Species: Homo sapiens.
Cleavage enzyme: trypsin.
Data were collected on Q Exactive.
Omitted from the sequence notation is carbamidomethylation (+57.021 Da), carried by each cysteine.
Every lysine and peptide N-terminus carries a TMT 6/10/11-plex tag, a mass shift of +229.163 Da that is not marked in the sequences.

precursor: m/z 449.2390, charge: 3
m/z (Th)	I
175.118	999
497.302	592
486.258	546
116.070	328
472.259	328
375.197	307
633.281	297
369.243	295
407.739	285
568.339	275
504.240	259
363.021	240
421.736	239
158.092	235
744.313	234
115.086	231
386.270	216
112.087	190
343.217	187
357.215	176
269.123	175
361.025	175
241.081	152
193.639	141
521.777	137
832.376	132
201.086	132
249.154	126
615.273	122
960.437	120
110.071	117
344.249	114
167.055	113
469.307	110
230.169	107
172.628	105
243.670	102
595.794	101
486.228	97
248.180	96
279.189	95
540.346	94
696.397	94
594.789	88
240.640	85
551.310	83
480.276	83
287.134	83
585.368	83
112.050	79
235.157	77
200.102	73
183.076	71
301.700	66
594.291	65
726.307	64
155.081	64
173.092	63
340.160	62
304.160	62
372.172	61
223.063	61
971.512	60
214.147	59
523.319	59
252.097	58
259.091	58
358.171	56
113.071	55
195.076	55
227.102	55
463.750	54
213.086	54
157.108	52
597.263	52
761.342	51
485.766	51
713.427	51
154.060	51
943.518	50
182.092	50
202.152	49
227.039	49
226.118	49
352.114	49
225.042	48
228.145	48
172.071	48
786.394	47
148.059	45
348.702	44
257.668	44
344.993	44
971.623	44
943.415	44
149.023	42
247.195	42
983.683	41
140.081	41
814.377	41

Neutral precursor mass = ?
The neutral mass is 1344.695 Da, from (m/z − 1.00728) × 3.

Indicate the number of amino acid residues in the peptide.
Peptide length = 9 residues.

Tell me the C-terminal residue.
Arginine, i.e. R.

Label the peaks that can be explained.
175.118 → y(1)
497.302 → b(2)-NH3
486.258 → b(6)++
375.197 → y(3)
633.281 → y(5)
568.339 → b(3)-NH3
504.240 → y(4)
421.736 → b(5)++
158.092 → y(1)-NH3
744.313 → y(6)-NH3
386.270 → b(1)
112.087 → imm. R-NH3
357.215 → b(4)++
241.081 → EE-H2O internal
193.639 → b(1)++
521.777 → b(7)++
832.376 → y(7)
201.086 → EA internal
249.154 → b(2)-NH3++
615.273 → y(5)-H2O
960.437 → y(8)
230.169 → intact tag
486.228 → y(4)-H2O
696.397 → b(4)-NH3
287.134 → y(2)-NH3
585.368 → b(3)
200.102 → QA internal
183.076 → EA-H2O internal
173.092 → EA-CO internal
304.160 → y(2)
372.172 → y(6)-H2O++
971.512 → b(6)
259.091 → EE internal
358.171 → y(3)-NH3
157.108 → y(1)-H2O
761.342 → y(6)
713.427 → b(4)
943.518 → a(6)
348.702 → b(4)-NH3++
257.668 → b(2)++
943.415 → y(8)-NH3

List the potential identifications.
RQAQEEAER
Confidence: 99%

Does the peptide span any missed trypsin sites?
The chain stayed uncut after R1, which makes 1.